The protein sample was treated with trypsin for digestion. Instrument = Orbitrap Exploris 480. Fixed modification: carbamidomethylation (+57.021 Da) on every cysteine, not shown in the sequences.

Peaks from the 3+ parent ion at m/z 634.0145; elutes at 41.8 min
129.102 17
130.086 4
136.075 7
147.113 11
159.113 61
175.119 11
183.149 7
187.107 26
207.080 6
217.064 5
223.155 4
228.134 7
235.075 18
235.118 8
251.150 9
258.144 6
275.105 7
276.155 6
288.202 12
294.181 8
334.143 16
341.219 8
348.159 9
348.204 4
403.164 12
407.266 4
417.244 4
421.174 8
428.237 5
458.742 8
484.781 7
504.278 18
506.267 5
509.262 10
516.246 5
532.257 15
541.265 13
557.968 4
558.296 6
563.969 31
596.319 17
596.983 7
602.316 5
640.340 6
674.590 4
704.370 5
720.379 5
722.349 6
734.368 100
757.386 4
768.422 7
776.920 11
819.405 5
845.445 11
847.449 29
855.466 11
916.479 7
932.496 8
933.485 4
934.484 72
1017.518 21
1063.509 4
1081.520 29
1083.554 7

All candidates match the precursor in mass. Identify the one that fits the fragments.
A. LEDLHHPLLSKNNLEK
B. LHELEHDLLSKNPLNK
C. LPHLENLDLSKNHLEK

Candidate C: LPHLENLDLSKNHLEK.

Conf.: 99%
Annotation: y1 = 147.113, y2 = 276.155, y5 = 640.340, y7 = 855.466, y7++ = 428.237, y8++ = 484.781, y12++ = 720.379, y13++ = 776.920, y14++ = 845.445, y14+++ = 563.969, y15+++ = 596.319, b3 = 348.204, b6 = 704.370, y1-H2O = 129.102, y1-NH3 = 130.086, y2-H2O = 258.144, b10-NH3++ = 558.296, a2 = 183.149
Probable second peptide in the scan: SVM[Oxidation]SLTESELR/2 at m/z 634.31, with y1 = 175.119, b2 = 187.107, y2 = 288.202, b3 = 334.143, y3 = 417.244, b4 = 421.174, y4 = 504.278, y6 = 734.368, y7 = 847.449, y8 = 934.484, y9 = 1081.520